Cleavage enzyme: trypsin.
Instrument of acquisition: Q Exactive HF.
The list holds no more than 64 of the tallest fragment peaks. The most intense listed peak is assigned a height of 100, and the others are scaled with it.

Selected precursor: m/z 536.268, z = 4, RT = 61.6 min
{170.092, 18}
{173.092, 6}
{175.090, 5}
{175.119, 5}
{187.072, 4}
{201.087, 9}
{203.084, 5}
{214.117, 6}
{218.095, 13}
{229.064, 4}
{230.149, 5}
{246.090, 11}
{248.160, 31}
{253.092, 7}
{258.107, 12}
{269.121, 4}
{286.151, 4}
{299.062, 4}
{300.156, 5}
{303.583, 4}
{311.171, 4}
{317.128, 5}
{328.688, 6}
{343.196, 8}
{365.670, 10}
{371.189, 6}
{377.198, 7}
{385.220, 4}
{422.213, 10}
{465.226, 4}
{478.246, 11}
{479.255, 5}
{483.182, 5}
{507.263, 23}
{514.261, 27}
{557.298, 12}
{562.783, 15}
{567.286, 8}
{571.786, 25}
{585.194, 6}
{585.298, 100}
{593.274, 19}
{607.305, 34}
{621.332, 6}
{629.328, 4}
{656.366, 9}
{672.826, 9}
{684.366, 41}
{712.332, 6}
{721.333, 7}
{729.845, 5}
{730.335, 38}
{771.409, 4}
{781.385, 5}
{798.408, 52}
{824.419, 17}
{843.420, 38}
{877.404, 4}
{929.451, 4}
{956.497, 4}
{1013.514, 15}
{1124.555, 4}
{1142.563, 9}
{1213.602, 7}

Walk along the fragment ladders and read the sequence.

Neutral mass 2141.043 Da (precursor m/z 536.268, 4+).

Reading from the C-terminal end, the y series starts at water plus a proton (19.018):
y2 248.160: +229.142 = a gap, perhaps K + T
y3 377.198: +129.038 = E
y4 478.246: +101.048 = T
y5 593.274: +115.028 = D
y6 730.335: +137.061 = H
y7 843.420: +113.085 = L/I
y8 956.497: +113.077 = L/I
y9 1013.514: +57.017 = G
y10 1142.563: +129.049 = E
y11 1213.602: +71.039 = A
Delta mass, final y ion to intact peptide (MH+): 928.45 = a stretch of undetermined residues

We read the b series from the N-terminus, starting from a proton (1.007):
b2 286.151: +285.144 = a gap, perhaps E + R, or V + W
b3 385.220: +99.069 = V
b4 514.261: +129.041 = E
b5 585.298: +71.037 = A
b6 684.366: +99.068 = V
b7 798.408: +114.042 = N
b8 929.451: +131.043 = M

That gives [285.144]VEAVNMAEGLLHDTE[229.142]; these steps do not settle the rest. Leu and Ile weigh the same, so both are written L.

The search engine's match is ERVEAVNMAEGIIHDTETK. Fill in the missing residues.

ER accounts for the 285.144 gap (calc. 285.144).
TK accounts for the 229.142 gap (calc. 229.143).
Whole peptide: calculated 2141.042 Da, measured 2141.043.

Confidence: near certain, 99%
Fragment ions: 173.092 internal EA-CO, 175.090 internal MA-CO, 187.072 internal EG, 201.087 internal EA, 203.084 internal MA, 214.117 internal VN, 218.095 internal NM-CO, 230.149 y2-H2O, 246.090 internal NM, 248.160 y2, 253.092 internal HD, 258.107 internal AEG, 269.121 b2-NH3, 286.151 b2, 300.156 internal VEA, 317.128 internal NMA, 365.670 y6^2+, 371.189 internal AEGI, 377.198 y3, 385.220 b3, 422.213 y7^2+, 465.226 b8^2+, 478.246 y4, 483.182 internal HDTE, 507.263 y9^2+, 514.261 b4, 557.298 a5, 562.783 y10-H2O^2+, 567.286 b5-H2O, 571.786 y10^2+, 585.298 b5, 593.274 y5, 607.305 y11^2+, 656.366 a6, 672.826 y12^2+, 684.366 b6, 712.332 y6-H2O, 721.333 y13-NH3^2+, 729.845 y13^2+, 730.335 y6, 781.385 b7-NH3, 798.408 b7, 843.420 y7, 929.451 b8, 956.497 y8, 1013.514 y9, 1124.555 y10-H2O, 1142.563 y10, 1213.602 y11